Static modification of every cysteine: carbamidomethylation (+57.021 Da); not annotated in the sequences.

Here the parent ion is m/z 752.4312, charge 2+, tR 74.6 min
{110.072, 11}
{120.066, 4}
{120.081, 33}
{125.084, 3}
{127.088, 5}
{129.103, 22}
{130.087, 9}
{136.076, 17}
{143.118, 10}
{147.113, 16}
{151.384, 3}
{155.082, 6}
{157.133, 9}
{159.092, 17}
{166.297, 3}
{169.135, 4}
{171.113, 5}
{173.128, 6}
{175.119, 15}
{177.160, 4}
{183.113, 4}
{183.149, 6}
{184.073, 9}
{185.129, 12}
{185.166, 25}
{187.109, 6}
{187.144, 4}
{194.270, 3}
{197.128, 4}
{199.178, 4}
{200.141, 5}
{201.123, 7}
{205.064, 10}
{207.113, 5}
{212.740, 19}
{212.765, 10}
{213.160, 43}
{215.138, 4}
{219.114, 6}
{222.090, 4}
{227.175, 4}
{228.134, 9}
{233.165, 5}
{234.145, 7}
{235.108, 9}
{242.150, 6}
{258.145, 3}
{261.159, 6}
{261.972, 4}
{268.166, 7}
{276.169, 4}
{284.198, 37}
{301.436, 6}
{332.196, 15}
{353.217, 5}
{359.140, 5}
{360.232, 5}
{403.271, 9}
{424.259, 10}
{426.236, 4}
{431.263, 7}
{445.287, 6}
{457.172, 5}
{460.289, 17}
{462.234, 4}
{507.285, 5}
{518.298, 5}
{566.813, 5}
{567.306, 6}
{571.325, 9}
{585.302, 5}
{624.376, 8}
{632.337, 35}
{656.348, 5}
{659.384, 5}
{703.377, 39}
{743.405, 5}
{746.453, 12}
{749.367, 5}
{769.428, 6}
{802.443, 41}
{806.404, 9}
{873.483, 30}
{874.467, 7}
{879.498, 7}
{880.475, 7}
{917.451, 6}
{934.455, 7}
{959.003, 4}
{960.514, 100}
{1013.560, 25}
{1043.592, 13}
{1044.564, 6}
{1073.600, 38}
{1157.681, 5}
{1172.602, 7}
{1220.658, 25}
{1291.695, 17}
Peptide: VLAFLSAVAGDALTR
P(correct): 99%
Mods: none
Formula: C68H114N18O20
Calculated mass: 1502.8457 Da
Matched intensity: 58%
From protein: Stalled ribosome sensor GCN1 (gcn1, A0AC58G8S1)
Protein's organism: Danio rerio
Neutral mass: 1502.848 Da
Order taken from the database: V1-L2, G10-D11, A12-L13
Fragment ions:
| m/z | ion |
|---|---|
| 120.081 | imm. F |
| 143.118 | internal-AV-CO |
| 157.133 | internal-LA-CO |
| 171.113 | internal-AV |
| 173.128 | internal-LS-CO |
| 175.119 | y1 |
| 183.113 | internal-LS-H2O |
| 185.129 | internal-LA |
| 185.166 | a2 |
| 187.144 | internal-LT-CO |
| 197.128 | internal-LT-H2O |
| 201.123 | internal-LS |
| 213.160 | b2 |
| 215.138 | internal-LT |
| 219.114 | internal-AF |
| 228.134 | internal-VAG |
| 233.165 | internal-FL-CO |
| 242.150 | internal-AVA |
| 258.145 | internal-SAV |
| 261.159 | internal-FL |
| 276.169 | y2 |
| 284.198 | b3 |
| 332.196 | internal-LAF |
| 403.271 | a4 |
| 431.263 | b4 |
| 460.289 | y4 |
| 632.337 | y6 |
| 703.377 | y7 |
| 802.443 | y8 |
| 873.483 | y9 |
| 960.514 | y10 |
| 1073.600 | y11 |
| 1220.658 | y12 |
| 1291.695 | y13 |

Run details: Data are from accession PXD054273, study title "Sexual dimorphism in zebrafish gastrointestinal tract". The sample was obtained from Danio rerio. Label-free proteomics of the zebrafish gastrointestinal tract to identify proteins underlying sexual dimorphism in digestion, absorption and drug metabolism. The sample: material: gastrointestinal tract. Protein digestion was performed with trypsin. The spectra come from Q Exactive HF, and fragmentation was by HCD.